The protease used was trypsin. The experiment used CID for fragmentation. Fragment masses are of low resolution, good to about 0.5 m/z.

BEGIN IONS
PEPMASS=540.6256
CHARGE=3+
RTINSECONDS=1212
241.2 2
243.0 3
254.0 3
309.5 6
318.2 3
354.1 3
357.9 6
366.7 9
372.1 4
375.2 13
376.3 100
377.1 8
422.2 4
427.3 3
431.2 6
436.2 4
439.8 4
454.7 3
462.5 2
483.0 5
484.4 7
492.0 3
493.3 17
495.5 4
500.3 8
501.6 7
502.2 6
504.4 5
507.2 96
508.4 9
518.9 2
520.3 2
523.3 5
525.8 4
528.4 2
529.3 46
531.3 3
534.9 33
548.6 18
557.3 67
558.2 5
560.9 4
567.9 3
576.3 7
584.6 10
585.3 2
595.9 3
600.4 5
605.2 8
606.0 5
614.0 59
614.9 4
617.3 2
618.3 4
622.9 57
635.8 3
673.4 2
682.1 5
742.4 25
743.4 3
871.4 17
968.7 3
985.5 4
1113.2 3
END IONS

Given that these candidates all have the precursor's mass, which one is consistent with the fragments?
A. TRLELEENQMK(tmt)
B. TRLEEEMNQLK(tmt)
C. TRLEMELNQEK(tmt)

Answer: A

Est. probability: 0.99
Peaks accounted for: y4^2+ = 375.2, y1 = 376.3, y1 M+1 = 377.1, b7^2+ = 436.2, y5^2+ = 439.8, b8^2+ = 493.3, b4 = 500.3, y6^2+ = 504.4, y2 = 507.2, y2 M+1 = 508.4, p-H2O^3+ = 534.9, b9-H2O^2+ or b9-NH3^2+ = 548.6, b9^2+ = 557.3, y7^2+ = 560.9, b10-H2O^2+ = 614.0, y3-NH3 = 618.3, b10^2+ = 622.9, b6 = 742.4, b6 M+1 = 743.4, b7 = 871.4, b8 = 985.5